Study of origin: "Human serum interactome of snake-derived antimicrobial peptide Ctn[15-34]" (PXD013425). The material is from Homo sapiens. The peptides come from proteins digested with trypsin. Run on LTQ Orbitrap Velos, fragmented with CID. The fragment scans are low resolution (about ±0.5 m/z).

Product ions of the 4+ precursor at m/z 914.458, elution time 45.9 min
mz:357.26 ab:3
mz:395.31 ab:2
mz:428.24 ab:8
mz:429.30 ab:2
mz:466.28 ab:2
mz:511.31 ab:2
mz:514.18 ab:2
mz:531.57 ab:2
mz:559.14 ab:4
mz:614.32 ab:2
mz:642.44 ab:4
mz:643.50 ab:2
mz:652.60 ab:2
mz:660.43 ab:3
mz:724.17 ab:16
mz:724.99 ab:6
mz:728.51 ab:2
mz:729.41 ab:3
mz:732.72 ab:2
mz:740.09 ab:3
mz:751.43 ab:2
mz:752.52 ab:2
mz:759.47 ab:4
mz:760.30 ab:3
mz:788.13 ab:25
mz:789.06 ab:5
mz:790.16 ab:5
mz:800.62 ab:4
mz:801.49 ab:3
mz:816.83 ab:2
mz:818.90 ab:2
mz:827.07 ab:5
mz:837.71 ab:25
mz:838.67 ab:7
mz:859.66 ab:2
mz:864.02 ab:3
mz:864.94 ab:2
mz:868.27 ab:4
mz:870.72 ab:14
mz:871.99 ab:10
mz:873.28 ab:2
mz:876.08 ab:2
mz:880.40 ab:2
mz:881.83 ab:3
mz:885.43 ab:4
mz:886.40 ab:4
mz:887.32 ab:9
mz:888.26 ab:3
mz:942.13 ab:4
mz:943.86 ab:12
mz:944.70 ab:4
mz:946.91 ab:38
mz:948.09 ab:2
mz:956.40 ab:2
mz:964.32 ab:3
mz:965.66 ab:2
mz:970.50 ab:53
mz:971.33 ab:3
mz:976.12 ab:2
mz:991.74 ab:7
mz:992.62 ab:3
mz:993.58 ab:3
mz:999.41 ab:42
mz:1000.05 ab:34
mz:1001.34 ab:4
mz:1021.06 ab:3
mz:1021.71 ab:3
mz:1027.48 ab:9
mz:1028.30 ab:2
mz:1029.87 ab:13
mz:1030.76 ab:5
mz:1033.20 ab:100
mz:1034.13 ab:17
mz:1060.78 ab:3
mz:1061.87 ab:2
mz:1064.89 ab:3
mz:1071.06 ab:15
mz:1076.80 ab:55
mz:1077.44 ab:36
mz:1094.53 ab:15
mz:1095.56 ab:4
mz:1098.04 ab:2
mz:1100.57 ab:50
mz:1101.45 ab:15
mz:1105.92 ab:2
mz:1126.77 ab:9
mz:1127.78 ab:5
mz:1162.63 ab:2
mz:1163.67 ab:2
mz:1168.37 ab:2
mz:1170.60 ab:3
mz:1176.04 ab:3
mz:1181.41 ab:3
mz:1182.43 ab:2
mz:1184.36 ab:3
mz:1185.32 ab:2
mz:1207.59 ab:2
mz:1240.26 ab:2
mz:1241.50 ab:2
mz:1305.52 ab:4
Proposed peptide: LGWAMTSADLNQDGHGDLVVGAPGYSRPGHIHIGR (confidence 0.99)
Intensity explained: 57%; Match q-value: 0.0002; Precursor neutral mass: 3653.803 Da; Stretches of unproven order: L1-W3, D9-L10, N11-D13, G14-H15, G16-D17, G21-A22, P23-R35
Ion assignments:
  357.26 b(3)
  428.24 b(4)
  429.30 b(4) iso1
  559.14 b(5)
  660.43 b(6)
  724.17 y(13)(2+)
  788.13 y(15)(2+)
  837.71 y(16)(2+)
  870.72 y(25)(3+)
  887.32 y(17)(2+)
  943.86 y(18)(2+)
  946.91 y(27)(3+)
  970.50 y(28)(3+)
  999.41 y(29)(3+)
  1029.87 y(20)(2+)
  1033.20 y(30)(3+)
  1076.80 y(31)(3+)
  1100.57 y(32)(3+)
  1126.77 y(22)(2+)